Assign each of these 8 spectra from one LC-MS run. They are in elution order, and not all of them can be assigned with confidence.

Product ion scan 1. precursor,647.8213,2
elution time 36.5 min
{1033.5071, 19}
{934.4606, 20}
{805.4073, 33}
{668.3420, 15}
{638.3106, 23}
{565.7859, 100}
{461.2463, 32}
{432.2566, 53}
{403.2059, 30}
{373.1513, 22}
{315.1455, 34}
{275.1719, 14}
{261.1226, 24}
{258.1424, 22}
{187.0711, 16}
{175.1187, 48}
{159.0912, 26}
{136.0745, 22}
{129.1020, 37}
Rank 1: YPVEHAEHGVR selected as M+1 - 99%
Cleavages seen: 6 of 10
Explained peaks:
- Y immonium, 136.0745
- y1, 175.1187
- b2, 261.1226
- y7 2+, 403.2059
- y10 2+, 565.7859
- p-H2O 2+, 638.3106
- y6, 668.3420
- y7, 805.4073
- y8, 934.4606
- y9, 1033.5071

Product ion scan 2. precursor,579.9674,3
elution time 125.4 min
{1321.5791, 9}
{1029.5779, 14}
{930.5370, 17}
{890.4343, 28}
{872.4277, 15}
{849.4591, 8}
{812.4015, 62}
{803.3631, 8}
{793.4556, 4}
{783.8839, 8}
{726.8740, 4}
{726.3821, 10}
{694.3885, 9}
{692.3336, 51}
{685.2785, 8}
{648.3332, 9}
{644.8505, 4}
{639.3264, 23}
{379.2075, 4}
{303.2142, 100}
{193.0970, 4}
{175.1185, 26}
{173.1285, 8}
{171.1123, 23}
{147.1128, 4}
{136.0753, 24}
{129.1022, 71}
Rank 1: IGDYC[Carbamidomethyl]VVHVYLDKR selected as M+1 - 99%
Cleavages seen: 9 of 13
Explained peaks:
- Y immonium, 136.0753
- b2, 171.1123
- y1, 175.1185
- y2, 303.2142
- y10 2+, 644.8505
- y5, 694.3885
- y11 2+, 726.3821
- y12 2+, 783.8839
- y6, 793.4556
- y13 2+, 812.4015
- y8, 1029.5779

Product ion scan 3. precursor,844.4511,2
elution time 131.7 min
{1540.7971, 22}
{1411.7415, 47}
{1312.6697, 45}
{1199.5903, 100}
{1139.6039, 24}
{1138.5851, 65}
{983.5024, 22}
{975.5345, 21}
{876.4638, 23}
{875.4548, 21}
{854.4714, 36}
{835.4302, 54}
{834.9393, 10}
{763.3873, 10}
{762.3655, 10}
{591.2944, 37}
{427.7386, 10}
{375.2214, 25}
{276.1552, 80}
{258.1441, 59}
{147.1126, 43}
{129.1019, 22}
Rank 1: RGAEEVLVESELVEK selected as M+1 - 90%
Cleavages seen: 6 of 14
Explained peaks:
- y1-H2O, 129.1019
- y1, 147.1126
- y2-H2O, 258.1441
- y2, 276.1552
- y3, 375.2214
- b8 2+, 427.7386
- b11-H2O 2+, 591.2944
- p-H2O 2+, 834.9393
- p-NH3 2+, 835.4302
- b8, 854.4714
- b9, 983.5024
- b11, 1199.5903
- b12, 1312.6697
- b13, 1411.7415
- b14, 1540.7971

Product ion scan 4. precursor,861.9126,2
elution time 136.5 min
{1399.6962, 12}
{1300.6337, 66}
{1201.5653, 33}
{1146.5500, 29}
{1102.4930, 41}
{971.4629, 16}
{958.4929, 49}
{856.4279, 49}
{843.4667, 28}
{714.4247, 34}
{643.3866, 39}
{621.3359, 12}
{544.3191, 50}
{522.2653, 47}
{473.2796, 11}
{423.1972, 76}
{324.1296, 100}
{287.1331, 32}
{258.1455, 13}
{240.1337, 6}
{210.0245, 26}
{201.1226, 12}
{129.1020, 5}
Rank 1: DAHVVVMN[Deamidated]GVYGGTFR - 90%
Cleavages seen: 6 of 15
Explained peaks:
- b3, 324.1296
- b4, 423.1972
- b5, 522.2653
- b6, 621.3359
- y8, 856.4279
- y9, 971.4629
- y10, 1102.4930
- y11, 1201.5653
- y12, 1300.6337
- y13, 1399.6962

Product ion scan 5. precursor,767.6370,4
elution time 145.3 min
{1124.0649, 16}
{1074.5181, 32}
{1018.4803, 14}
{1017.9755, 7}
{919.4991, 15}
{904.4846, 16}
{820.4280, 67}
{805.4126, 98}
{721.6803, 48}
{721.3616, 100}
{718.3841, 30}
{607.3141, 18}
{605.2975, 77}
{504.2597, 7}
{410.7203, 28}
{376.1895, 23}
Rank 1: HGAVLENVVLDANKHADYTDVSLTQNSR selected as M+1 - 45%; HGAVLENVVINDAKHADYTDVSLTQNSR selected as M+1 - 40%
Explained peaks (top candidate):
- y3, 376.1895
- b8 2+, 410.7203
- y4, 504.2597
- y5, 605.2975
- b6, 607.3141
- y6, 718.3841
- b7, 721.3616
- b20 3+, 721.6803
- y7, 805.4126
- b8, 820.4280
- y8, 904.4846
- b9, 919.4991
- y18 2+, 1017.9755
- y18 2+ isotope, 1018.4803
- y19 2+, 1074.5181
- y20 2+, 1124.0649

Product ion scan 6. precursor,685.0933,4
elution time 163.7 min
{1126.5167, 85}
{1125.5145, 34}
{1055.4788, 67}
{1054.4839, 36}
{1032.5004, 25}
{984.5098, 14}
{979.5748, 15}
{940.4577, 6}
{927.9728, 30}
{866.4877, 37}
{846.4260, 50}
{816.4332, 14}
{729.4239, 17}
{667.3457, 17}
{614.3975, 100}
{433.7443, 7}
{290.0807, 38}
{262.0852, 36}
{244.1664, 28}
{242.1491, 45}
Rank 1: C[Carbamidomethyl]ELDLHLSSDNELMVIHDPTLKR selected as M+2 - 70%; C[Carbamidomethyl]ELDLHLSADNELM[Oxidation]VIHDPTLKR selected as M+2 - 20%
Explained peaks (top candidate):
- a2, 262.0852
- b2, 290.0807
- y7 2+, 433.7443
- y5, 614.3975
- y6, 729.4239
- y7, 866.4877
- y16 2+, 927.9728
- y8, 979.5748
- y17 2+, 984.5098
- b9, 1055.4788

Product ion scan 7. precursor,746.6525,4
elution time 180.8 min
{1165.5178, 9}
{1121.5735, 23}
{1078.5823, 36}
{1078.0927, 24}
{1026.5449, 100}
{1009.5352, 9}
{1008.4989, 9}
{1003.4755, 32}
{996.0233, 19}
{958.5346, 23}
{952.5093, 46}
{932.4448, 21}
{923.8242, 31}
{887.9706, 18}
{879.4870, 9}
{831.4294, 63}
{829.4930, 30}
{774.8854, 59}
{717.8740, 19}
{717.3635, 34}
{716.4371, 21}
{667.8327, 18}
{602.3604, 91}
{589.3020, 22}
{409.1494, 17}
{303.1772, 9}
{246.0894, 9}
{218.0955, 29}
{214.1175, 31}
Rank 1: NVNWQGKPVALLLDVGHNPHAAQYLAR selected as M+2 - 85%
Cleavages seen: 8 of 26
Explained peaks:
- b2, 214.1175
- y12 2+, 667.8327
- y13 2+, 717.3635
- y14 2+, 774.8854
- y15 2+, 831.4294
- y16 2+, 887.9706
- y9-NH3, 1009.5352
- y9, 1026.5449
- y20 2+, 1078.0927

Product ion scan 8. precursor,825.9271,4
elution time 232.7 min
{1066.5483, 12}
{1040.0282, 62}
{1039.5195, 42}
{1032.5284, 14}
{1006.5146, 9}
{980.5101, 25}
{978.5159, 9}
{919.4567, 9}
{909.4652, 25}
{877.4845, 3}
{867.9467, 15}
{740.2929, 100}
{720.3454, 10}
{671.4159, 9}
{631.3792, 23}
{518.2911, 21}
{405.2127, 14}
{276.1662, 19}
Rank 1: TEEYPKQALIERFELTEIQADYILETR selected as M+2 - 90%
Cleavages seen: 9 of 26
Explained peaks:
- y2, 276.1662
- y3, 405.2127
- y4, 518.2911
- y5, 631.3792
- b14 2+, 867.9467
- y7, 909.4652
- y8, 980.5101
- b17 2+, 1039.5195
- b17 2+ isotope, 1040.0282
- y26 3+, 1066.5483

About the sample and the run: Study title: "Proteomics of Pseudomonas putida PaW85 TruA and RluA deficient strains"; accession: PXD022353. The sample analysed here came from Pseudomonas putida KT2440. Experimental condition: strain: PaW85 (KT2440 isogenic); material: whole cells; genotype: truA deletion; medium: M9 glucose + casamino acids; time: mid-log phase. The enzyme used for digestion was trypsin. Instrument: LTQ Orbitrap XL.